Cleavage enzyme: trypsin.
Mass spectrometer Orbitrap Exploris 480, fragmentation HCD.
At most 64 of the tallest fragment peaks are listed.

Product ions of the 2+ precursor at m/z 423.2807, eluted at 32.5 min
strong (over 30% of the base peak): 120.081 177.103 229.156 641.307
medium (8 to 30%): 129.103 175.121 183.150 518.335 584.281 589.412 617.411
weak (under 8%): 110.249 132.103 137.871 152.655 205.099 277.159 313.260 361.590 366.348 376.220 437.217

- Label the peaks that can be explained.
  y2+ (229.156), b5+ (617.411), b4+ (518.335), y1+ (132.103), internal YLV (376.220)

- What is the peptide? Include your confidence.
  1) KIYLVPL, probability 0.90

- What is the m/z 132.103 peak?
  The annotation at m/z 132.103 is y1+, which stands for the last residue (L), charge 1+.

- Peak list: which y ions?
  y1 and y2.